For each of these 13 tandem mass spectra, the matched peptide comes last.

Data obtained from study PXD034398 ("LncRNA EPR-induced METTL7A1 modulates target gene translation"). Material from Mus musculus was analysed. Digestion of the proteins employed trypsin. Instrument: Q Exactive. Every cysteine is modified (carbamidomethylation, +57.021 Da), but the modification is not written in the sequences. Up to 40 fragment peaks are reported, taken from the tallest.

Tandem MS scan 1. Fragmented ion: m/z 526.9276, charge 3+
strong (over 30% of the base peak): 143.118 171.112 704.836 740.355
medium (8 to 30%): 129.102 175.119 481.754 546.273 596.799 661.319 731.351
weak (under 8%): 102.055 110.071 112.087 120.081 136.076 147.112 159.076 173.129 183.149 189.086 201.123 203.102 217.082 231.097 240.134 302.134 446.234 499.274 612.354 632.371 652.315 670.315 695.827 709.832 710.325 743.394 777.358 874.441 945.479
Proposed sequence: VASETEAMMLGQRR (near certain)
Assigned peaks:
| m/z | ion |
|---|---|
| 704.84 | y12++ |
| 740.36 | y13++ |
| 143.12 | a2+ |
| 171.11 | b2+ |
| 596.80 | y10++ |
| 481.75 | y8++ |
| 175.12 | y1+ |
| 661.32 | y11++ |
| 731.35 | y13-H2O++ |
| 546.27 | y9++ |
| 217.08 | internal SE |
| 499.27 | y4-NH3+ |
| 189.09 | internal SE-CO |
| 695.83 | y12-H2O++ |
| 945.48 | y8-NH3+ |
| 612.35 | y5-NH3+ |
| 102.06 | immonium E |
| 874.44 | y7-NH3+ |
| 652.32 | y11-H2O++ |
| 743.39 | y6-NH3+ |
| 302.13 | internal TEA |
| 159.08 | internal AS |
| 112.09 | immonium R-NH3 |
| 231.10 | internal ET |
| 203.10 | internal ET-CO |
| 240.13 | b3-H2O+ |
| 446.23 | y7++ |

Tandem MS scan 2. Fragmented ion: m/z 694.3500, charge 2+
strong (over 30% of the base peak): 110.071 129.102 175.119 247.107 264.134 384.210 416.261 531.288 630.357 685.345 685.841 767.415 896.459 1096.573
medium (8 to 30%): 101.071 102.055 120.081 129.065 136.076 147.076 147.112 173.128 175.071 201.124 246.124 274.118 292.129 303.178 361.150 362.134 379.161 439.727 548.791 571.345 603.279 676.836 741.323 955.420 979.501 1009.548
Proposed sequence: QYSIEHVDLGAR (near certain)
Assigned peaks:
| m/z | ion |
|---|---|
| 685.84 | precursor-NH3++ |
| 416.26 | y4+ |
| 767.42 | y7+ |
| 1096.57 | y10+ |
| 896.46 | y8+ |
| 685.35 | precursor-H2O++ |
| 264.13 | a2+ |
| 630.36 | y6+ |
| 531.29 | y5+ |
| 110.07 | immonium H |
| 175.12 | y1+ |
| 384.21 | y7++ |
| 361.15 | b3-H2O+ |
| 1009.55 | y9+ |
| 292.13 | b2+ |
| 274.12 | b2-H2O+ |
| 548.79 | y10++ |
| 173.13 | internal SI-CO |
| 136.08 | immonium Y |
| 379.16 | b3+ |
| 303.18 | y3+ |
| 955.42 | b8-NH3+ |
| 741.32 | b6-NH3+ |
| 201.12 | internal SI |
| 362.13 | b3-NH3+ |
| 101.07 | a1+ |
| 603.28 | b5-H2O+ |
| 102.06 | immonium E |
| 129.07 | internal GA |
| 439.73 | y8-H2O++ |

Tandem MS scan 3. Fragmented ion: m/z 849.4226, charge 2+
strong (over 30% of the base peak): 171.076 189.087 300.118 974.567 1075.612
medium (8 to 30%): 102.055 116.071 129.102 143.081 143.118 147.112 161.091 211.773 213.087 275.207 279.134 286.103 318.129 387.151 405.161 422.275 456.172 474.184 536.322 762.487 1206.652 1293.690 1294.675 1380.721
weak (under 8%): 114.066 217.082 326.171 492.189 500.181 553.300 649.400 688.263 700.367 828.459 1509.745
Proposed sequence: STESSMTPDLLNFKK (near certain)
Assigned peaks:
| m/z | ion |
|---|---|
| 974.57 | y8+ |
| 171.08 | b2-H2O+ |
| 1075.61 | y9+ |
| 300.12 | b3-H2O+ |
| 189.09 | b2+ |
| 1206.65 | y10+ |
| 129.10 | y1-H2O+ |
| 1380.72 | y12+ |
| 762.49 | y6+ |
| 536.32 | y4+ |
| 1293.69 | y11+ |
| 161.09 | a2+ |
| 318.13 | b3+ |
| 102.06 | immonium E |
| 387.15 | b4-H2O+ |
| 147.11 | y1+ |
| 474.18 | b5-H2O+ |
| 213.09 | internal PD |
| 275.21 | y2+ |
| 422.28 | y3+ |
| 405.16 | b4+ |
| 217.08 | internal ES |
| 649.40 | y5+ |
| 700.37 | internal PDLLNF |
| 553.30 | internal PDLLN |
| 1509.75 | y13+ |
| 492.19 | b5+ |
| 326.17 | internal PDL |

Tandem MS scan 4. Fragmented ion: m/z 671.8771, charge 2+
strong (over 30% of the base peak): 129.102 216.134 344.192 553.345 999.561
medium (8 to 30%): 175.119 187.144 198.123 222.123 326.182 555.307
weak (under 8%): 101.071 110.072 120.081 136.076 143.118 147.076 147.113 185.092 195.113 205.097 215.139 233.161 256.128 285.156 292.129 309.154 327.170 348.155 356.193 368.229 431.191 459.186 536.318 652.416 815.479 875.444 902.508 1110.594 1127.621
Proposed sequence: SKQPSYVPAPLR (near certain)
Assigned peaks:
| m/z | ion |
|---|---|
| 999.56 | y9+ |
| 216.13 | b2+ |
| 344.19 | b3+ |
| 553.35 | y5+ |
| 555.31 | y10-H2O++ |
| 326.18 | b3-H2O+ |
| 175.12 | y1+ |
| 198.12 | b2-H2O+ |
| 902.51 | y8+ |
| 1127.62 | y10+ |
| 652.42 | y6+ |
| 101.07 | immonium Q |
| 136.08 | immonium Y |
| 1110.59 | y10-NH3+ |
| 815.48 | y7+ |
| 536.32 | y5-NH3+ |
| 327.17 | b3-NH3+ |
| 368.23 | y3-NH3+ |
| 185.09 | internal PS |
| 348.16 | internal PSY |

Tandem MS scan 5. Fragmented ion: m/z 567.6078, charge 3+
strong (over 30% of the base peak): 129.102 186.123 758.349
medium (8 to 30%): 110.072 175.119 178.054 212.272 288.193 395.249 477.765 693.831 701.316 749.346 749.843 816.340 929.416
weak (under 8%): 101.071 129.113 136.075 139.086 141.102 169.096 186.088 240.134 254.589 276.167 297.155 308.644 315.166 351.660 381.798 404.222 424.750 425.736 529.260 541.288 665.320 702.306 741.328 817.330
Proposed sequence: GKEGSGQKLDCHQTR (near certain)
Assigned peaks:
| m/z | ion |
|---|---|
| 186.12 | b2+ |
| 758.35 | y13++ |
| 110.07 | immonium H |
| 693.83 | y12++ |
| 816.34 | y6+ |
| 929.42 | y7+ |
| 749.84 | y13-NH3++ |
| 701.32 | y5+ |
| 175.12 | y1+ |
| 749.35 | y13-H2O++ |
| 315.17 | b3+ |
| 169.10 | b2-NH3+ |
| 276.17 | y2+ |
| 529.26 | y8++ |
| 186.09 | internal GQ |
| 665.32 | y11++ |
| 101.07 | immonium Q |
| 129.11 | immonium R |
| 297.16 | b3-H2O+ |
| 541.29 | y4+ |
| 404.22 | y3+ |

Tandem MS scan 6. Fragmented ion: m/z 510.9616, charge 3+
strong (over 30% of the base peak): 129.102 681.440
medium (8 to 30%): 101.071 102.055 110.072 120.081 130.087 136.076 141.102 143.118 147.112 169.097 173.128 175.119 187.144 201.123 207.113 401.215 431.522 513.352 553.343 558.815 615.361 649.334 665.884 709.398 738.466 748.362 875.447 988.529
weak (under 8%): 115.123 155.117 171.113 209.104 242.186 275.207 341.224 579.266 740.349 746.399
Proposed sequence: LSTLKIENEEVKK (near certain)
Assigned peaks:
| m/z | ion |
|---|---|
| 129.10 | y1-H2O+ |
| 173.13 | a2+ |
| 709.40 | y12++ |
| 147.11 | y1+ |
| 201.12 | b2+ |
| 102.06 | immonium E |
| 988.53 | y8+ |
| 558.82 | y9++ |
| 875.45 | y7+ |
| 130.09 | y1-NH3+ |
| 665.88 | y11++ |
| 615.36 | y10++ |
| 275.21 | y2+ |
| 746.40 | y6+ |

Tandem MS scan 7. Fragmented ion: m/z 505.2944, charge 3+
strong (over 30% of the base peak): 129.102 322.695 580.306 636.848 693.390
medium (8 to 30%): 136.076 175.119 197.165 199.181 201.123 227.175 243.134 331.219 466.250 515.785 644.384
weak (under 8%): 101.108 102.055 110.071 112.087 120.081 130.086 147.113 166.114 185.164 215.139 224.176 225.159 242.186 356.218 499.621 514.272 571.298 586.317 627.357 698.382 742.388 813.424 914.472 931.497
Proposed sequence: KLLEVTADLAERR (near certain)
Assigned peaks:
| m/z | ion |
|---|---|
| 636.85 | y11++ |
| 693.39 | y12++ |
| 322.70 | y5++ |
| 580.31 | y10++ |
| 175.12 | y1+ |
| 515.79 | y9++ |
| 243.13 | internal LE |
| 201.12 | internal VT |
| 331.22 | y2+ |
| 644.38 | y5+ |
| 199.18 | internal LL-CO |
| 466.25 | y8++ |
| 227.18 | internal LL |
| 215.14 | internal LE-CO |
| 166.11 | y2++ |
| 499.62 | precursor-NH3+++ |
| 914.47 | y8-NH3+ |
| 242.19 | b2+ |
| 514.27 | y4-NH3+ |
| 225.16 | b2-NH3+ |
| 101.11 | a1+ |
| 356.22 | internal LLE |
| 742.39 | y6-NH3+ |
| 224.18 | b2-H2O+ |
| 571.30 | y10-H2O++ |
| 813.42 | y7-NH3+ |
| 931.50 | y8+ |
| 112.09 | immonium R-NH3 |
| 102.06 | immonium E |
| 627.36 | y5-NH3+ |

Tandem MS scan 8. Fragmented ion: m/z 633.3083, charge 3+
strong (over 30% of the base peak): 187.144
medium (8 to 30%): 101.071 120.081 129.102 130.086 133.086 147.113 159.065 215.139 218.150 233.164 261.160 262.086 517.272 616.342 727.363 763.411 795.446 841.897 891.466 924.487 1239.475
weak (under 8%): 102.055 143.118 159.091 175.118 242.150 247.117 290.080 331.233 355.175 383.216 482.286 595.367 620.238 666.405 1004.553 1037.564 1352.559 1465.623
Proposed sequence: CESEVQQLEEALVHAR (very likely)
Assigned peaks:
| m/z | ion |
|---|---|
| 101.07 | immonium Q |
| 924.49 | y8+ |
| 795.45 | y7+ |
| 262.09 | a2+ |
| 482.29 | y4+ |
| 175.12 | y1+ |
| 383.22 | y3+ |
| 1037.56 | y9+ |
| 290.08 | b2+ |
| 666.41 | y6+ |
| 102.06 | immonium E |
| 595.37 | y5+ |

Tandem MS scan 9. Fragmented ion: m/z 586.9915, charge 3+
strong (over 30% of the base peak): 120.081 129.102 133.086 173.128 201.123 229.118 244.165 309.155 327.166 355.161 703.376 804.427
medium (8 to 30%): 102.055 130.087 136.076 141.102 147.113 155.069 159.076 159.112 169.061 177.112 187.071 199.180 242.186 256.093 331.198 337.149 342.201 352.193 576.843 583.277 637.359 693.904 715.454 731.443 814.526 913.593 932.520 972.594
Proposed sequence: EGSVLDILKTPGFASPK (near certain)
Assigned peaks:
| m/z | ion |
|---|---|
| 129.10 | y1-H2O+ |
| 703.38 | y7+ |
| 201.12 | internal LD-CO |
| 804.43 | y8+ |
| 244.17 | y2+ |
| 355.16 | b4-H2O+ |
| 229.12 | internal LD |
| 120.08 | immonium F |
| 342.20 | internal LDI |
| 932.52 | y9+ |
| 693.90 | y13++ |
| 637.36 | y12++ |
| 147.11 | y1+ |
| 242.19 | internal LK |
| 102.06 | a1+ |
| 352.19 | y7++ |
| 159.08 | a2+ |
| 583.28 | b6-H2O+ |
| 256.09 | b3-H2O+ |
| 187.07 | b2+ |
| 331.20 | y3+ |
| 169.06 | b2-H2O+ |
| 130.09 | y1-NH3+ |

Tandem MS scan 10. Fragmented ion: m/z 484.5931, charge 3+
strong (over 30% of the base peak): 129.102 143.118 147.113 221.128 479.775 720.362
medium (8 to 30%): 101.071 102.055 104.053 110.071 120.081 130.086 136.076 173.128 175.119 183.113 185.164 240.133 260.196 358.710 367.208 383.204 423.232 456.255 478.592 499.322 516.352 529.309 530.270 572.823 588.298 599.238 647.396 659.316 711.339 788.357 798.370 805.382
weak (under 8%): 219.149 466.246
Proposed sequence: QVRYEEMQKIK (very likely)
Assigned peaks:
| m/z | ion |
|---|---|
| 129.10 | y1-H2O+ |
| 147.11 | y1+ |
| 130.09 | y1-NH3+ |
| 104.05 | immonium M |
| 102.06 | immonium E |
| 136.08 | immonium Y |
| 788.36 | b6-NH3+ |
| 659.32 | b5-NH3+ |
| 101.07 | a1+ |
| 530.27 | b4-NH3+ |
| 478.59 | precursor-H2O+++ |
| 367.21 | b3-NH3+ |
| 260.20 | y2+ |
| 499.32 | y4-NH3+ |
| 516.35 | y4+ |
| 647.40 | y5+ |
| 805.38 | b6+ |

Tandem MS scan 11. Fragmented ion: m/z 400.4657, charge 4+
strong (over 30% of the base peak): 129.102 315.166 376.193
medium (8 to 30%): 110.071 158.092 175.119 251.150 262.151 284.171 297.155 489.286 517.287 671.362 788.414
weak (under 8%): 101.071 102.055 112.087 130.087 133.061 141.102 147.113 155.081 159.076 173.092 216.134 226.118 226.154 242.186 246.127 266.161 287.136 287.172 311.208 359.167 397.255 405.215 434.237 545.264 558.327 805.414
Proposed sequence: SKGSTKQEQDLLHK (very likely)
Assigned peaks:
| m/z | ion |
|---|---|
| 129.10 | y1-H2O+ |
| 110.07 | immonium H |
| 284.17 | y2+ |
| 397.26 | y3+ |
| 147.11 | y1+ |
| 216.13 | b2+ |
| 266.16 | y2-H2O+ |
| 130.09 | y1-NH3+ |
| 101.07 | immonium Q |
| 102.06 | immonium E |
| 545.26 | b10++ |

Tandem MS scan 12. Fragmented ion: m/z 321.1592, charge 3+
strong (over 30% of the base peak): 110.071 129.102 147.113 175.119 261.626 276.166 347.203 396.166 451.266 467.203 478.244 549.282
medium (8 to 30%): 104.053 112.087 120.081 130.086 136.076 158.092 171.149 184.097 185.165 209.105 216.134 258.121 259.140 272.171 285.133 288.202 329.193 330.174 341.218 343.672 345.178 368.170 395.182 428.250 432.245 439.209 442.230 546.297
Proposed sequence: QFHAMATR (near certain)
Assigned peaks:
| m/z | ion |
|---|---|
| 110.07 | immonium H |
| 347.20 | y3+ |
| 175.12 | y1+ |
| 396.17 | b3-NH3+ |
| 467.20 | b4-NH3+ |
| 276.17 | y2+ |
| 549.28 | y5+ |
| 478.24 | y4+ |
| 343.67 | y6++ |
| 120.08 | immonium F |
| 395.18 | b3-H2O+ |
| 158.09 | y1-NH3+ |
| 329.19 | y3-H2O+ |
| 104.05 | immonium M |
| 259.14 | y2-NH3+ |
| 285.13 | internal FH |
| 112.09 | immonium R-NH3 |
| 209.11 | internal HA |
| 330.17 | y3-NH3+ |
| 258.12 | b2-H2O+ |

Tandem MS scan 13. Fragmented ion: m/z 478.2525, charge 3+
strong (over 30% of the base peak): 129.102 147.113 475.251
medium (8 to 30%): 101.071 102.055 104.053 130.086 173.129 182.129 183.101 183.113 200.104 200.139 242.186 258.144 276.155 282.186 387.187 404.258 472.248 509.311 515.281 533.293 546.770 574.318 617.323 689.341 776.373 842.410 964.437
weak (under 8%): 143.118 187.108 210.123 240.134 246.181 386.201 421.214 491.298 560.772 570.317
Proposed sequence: QVLKGMSDVAQEK (near certain)
Assigned peaks:
| m/z | ion |
|---|---|
| 129.10 | y1-H2O+ |
| 475.25 | y4+ |
| 147.11 | y1+ |
| 200.14 | a2+ |
| 104.05 | immonium M |
| 258.14 | y2-H2O+ |
| 276.16 | y2+ |
| 574.32 | y5+ |
| 130.09 | y1-NH3+ |
| 842.41 | b8-NH3+ |
| 102.06 | immonium E |
| 387.19 | y3-NH3+ |
| 472.25 | precursor-H2O+++ |
| 689.34 | y6+ |
| 101.07 | a1+ |
| 776.37 | y7+ |
| 200.10 | internal AQ |
| 509.31 | b5-NH3+ |
| 964.44 | y9+ |
| 242.19 | internal LK |
| 546.77 | y10++ |
| 421.21 | b8-H2O++ |
| 210.12 | b2-H2O+ |
| 386.20 | y3-H2O+ |